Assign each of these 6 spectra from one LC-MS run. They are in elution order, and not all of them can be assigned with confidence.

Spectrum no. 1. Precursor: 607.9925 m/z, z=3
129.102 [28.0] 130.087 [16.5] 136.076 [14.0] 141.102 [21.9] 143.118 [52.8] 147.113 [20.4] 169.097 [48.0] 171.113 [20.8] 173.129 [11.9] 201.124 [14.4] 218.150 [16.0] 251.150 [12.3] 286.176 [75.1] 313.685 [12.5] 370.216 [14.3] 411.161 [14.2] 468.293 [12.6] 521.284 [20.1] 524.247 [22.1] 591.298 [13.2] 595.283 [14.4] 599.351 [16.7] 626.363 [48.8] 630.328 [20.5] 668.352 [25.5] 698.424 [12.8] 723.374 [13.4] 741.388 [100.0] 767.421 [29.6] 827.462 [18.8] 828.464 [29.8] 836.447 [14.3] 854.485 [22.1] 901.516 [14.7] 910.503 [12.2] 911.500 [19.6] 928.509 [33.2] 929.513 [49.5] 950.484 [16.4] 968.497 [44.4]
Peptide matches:
1. GLNVHFVSNIDGTHLAK (confidence 0.99)
Assignments: y1-H2O = 129.10, y1-NH3 = 130.09, a2 = 143.12, y1 = 147.11, b2 = 171.11, y2-NH3 = 201.12, y2 = 218.15, int. HL = 251.15, y6^2+ = 313.69, int. DGTH = 411.16, y4 = 468.29, b5 = 521.28, y6 = 626.36, b6 = 668.35, y7-H2O = 723.37, y7 = 741.39, b7 = 767.42, b8-H2O = 836.45, b9-H2O = 950.48, b9 = 968.50

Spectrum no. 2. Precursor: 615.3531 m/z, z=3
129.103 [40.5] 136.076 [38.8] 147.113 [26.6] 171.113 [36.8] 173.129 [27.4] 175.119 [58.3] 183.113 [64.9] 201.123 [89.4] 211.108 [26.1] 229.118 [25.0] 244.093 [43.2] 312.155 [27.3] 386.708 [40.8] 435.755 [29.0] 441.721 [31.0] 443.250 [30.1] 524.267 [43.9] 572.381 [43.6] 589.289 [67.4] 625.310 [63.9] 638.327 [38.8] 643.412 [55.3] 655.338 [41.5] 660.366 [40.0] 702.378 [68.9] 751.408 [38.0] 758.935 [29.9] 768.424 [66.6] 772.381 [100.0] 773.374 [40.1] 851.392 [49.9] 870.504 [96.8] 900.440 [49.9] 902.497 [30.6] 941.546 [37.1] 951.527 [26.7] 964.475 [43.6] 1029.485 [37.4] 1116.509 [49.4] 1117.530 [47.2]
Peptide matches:
1. QSLPQVHLAPLASDIVR (confidence 0.90)
Assignments: y1 = 175.12, b3-NH3 = 312.16, b7-H2O^2+ = 386.71, y8^2+ = 435.76, b8-H2O^2+ = 443.25, y6 = 660.37, y8 = 870.50, y9 = 941.55

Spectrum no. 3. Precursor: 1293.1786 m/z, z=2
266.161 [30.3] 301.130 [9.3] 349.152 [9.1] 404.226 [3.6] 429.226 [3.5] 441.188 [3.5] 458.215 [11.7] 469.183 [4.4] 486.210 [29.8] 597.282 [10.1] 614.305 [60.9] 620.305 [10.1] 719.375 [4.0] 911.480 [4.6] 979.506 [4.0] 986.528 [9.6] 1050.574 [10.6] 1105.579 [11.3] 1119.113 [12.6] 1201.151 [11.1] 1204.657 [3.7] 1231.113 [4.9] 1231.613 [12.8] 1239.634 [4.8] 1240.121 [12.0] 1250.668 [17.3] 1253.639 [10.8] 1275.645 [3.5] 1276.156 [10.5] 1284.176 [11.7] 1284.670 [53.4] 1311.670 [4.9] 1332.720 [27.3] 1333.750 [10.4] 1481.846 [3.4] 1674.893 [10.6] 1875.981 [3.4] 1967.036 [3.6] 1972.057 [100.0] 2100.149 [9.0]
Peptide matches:
1. NAYHKPSINLDKVWSLVSEQTR (confidence 0.90)
Assignments: int. HK = 266.16, int. YH = 301.13, b3 = 349.15, y3 = 404.23, int. YHK = 429.23, a4 = 458.22, b4-NH3 = 469.18, b4 = 486.21, b5-NH3 = 597.28, b5 = 614.31, y5 = 620.31, y6 = 719.38, b8 = 911.48, y17^2+ = 986.53, y18^2+ = 1050.57, y9 = 1105.58, y19^2+ = 1119.11, b11 = 1253.64, precursor-H2O^2+ = 1284.18, precursor-NH3^2+ = 1284.67, y11 = 1332.72, y14 = 1674.89, y17 = 1972.06, y18 = 2100.15

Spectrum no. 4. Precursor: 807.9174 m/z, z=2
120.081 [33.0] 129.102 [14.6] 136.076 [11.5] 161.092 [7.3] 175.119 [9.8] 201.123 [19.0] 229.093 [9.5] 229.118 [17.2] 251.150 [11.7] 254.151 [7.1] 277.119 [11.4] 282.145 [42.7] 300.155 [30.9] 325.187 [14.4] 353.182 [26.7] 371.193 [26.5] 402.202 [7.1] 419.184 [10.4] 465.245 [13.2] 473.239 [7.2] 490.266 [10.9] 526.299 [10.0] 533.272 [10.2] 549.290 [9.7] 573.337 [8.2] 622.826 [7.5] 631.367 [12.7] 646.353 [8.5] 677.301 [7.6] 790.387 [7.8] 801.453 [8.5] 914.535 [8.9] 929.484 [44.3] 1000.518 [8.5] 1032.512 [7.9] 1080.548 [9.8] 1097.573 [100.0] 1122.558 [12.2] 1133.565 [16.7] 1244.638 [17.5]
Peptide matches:
1. EVAAFPAPWLNGTNK (confidence 0.99)
Assignments: immonium F = 120.08, y1-H2O = 129.10, a2 = 201.12, b2 = 229.12, b3-H2O = 282.15, b3 = 300.16, b4-H2O = 353.18, b4 = 371.19, y4-NH3 = 402.20, y8^2+ = 465.25, y5 = 533.27, y10^2+ = 549.29, y11^2+ = 622.83, y6 = 646.35, y8 = 929.48, y9 = 1000.52, y10-NH3 = 1080.55, y10 = 1097.57, y11 = 1244.64

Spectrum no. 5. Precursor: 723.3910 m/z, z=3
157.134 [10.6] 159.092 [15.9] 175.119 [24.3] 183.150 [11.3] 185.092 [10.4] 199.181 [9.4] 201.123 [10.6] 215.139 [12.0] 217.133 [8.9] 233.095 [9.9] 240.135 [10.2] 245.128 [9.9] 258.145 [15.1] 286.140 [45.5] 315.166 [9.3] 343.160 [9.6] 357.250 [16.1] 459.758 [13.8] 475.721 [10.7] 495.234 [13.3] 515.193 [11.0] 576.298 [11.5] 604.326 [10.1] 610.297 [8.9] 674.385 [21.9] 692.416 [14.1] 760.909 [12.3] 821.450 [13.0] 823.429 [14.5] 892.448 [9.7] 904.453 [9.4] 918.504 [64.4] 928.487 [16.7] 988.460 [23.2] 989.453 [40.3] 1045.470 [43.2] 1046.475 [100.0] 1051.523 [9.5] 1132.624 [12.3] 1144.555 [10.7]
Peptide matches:
1. HKIDVVVNMDVPFATIVDR (confidence 0.90)
Assignments: y1 = 175.12, y8^2+ = 459.76, b10^2+ = 576.30, y6 = 674.39, b6 = 692.42, y7 = 821.45, y8 = 918.50

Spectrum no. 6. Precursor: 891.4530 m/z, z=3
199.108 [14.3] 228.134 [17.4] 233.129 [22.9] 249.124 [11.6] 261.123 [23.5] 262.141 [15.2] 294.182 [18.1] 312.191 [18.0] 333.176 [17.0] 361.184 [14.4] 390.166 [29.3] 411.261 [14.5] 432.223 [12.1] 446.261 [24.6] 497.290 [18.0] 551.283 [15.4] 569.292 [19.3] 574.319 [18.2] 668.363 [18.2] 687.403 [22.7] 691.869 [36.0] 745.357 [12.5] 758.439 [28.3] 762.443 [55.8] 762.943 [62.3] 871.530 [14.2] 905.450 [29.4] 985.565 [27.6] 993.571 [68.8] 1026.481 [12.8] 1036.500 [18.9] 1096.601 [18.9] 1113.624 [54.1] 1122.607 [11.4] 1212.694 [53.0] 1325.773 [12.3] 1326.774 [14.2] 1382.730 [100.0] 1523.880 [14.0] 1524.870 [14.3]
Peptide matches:
1. INDDDSLGITFVPYEPGEHLISIK (confidence 0.60)
2. other (confidence 0.40)
Assignments: b2 = 228.13, int. PYE = 390.17, y9^2+ = 497.29, y12^2+ = 691.87, y9 = 993.57, b10-H2O = 1026.48, y10 = 1122.61, y12 = 1382.73
Probably mixed in: GAEPTLVQNLALQLADK (2+, m/z 890.99): y2 = 262.14, y3 = 333.18, y4 = 446.26, b6 = 569.29, y5 = 574.32, b7 = 668.36, y6 = 687.40, y7 = 758.44, y8 = 871.53, y9 = 985.57, y10 = 1113.62, y11 = 1212.69, y12 = 1325.77, y14 = 1523.88

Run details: The sample analysed here came from Nematostella vectensis. The enzyme used for digestion was trypsin. The measurements used Q Exactive as the mass spectrometer and HCD for fragmentation.